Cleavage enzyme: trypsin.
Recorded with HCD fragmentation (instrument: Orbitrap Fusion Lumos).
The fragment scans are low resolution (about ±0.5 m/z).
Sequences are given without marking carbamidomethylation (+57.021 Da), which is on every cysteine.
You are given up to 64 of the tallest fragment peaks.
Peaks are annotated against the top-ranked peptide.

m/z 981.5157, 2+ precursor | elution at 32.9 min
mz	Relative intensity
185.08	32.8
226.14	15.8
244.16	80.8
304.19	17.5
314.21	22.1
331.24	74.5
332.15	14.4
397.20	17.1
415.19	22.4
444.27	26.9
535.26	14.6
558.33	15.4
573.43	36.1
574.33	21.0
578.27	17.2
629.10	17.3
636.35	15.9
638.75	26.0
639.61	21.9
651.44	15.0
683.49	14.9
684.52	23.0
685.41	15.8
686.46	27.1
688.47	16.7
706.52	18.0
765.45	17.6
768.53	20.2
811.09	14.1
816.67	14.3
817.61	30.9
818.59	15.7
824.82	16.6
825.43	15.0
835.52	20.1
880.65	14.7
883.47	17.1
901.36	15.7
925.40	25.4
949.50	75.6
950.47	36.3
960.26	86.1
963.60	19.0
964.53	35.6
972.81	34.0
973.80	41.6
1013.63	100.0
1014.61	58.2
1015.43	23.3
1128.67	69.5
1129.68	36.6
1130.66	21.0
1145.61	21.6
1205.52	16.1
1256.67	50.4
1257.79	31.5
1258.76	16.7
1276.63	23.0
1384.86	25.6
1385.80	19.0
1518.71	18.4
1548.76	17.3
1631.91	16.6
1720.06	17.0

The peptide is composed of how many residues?
Number of residues: 17.

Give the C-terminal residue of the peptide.
That is lysine (K).

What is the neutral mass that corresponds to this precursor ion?
It comes to 1961.017 Da, via (m/z − 1.00728) × 2.

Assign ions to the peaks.
244.16 = y_2 | 331.24 = y_3 | 444.27 = y_4 | 573.43 = y_5 | 686.46 = y_6 | 817.61 = y_7 | 1013.63 = y_9 | 1128.67 = y_10 | 1256.67 = y_11 | 629.10 = y_11++ | 1384.86 = y_12 | 825.43 = y_14++ | 185.08 = b_2 | 314.21 = b_3 | 415.19 = b_4 | 578.27 = b_5 | 706.52 = b_6 | 949.50 = b_8 | 1145.61 = b_10 | 1276.63 = b_11 | 1518.71 = b_13 | 1631.91 = b_14 | 226.14 = y_2-H2O | 765.45 = y_13-H2O++ | 880.65 = y_15-H2O++ | 397.20 = b_4-H2O | 688.47 = b_6-H2O | 972.81 = precursor-H2O++ | 818.59 = y_7 isotope | 950.47 = b_8 isotope | 1014.61 = y_9 isotope | 1129.68 = y_10 isotope | 1257.79 = y_11 isotope | 1385.80 = y_12 isotope

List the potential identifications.
IAETYQKDPVMIEISPK
ID confidence: 99%
Next best: none in contention

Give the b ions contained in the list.
b2, b3, b4, b5, b6, b8, b10, b11, b13 and b14.

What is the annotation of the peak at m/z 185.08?
The peak at m/z 185.08 is b_2: the first 2 residues (IA), charge 1+.

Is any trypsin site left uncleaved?
n = 1; after K7.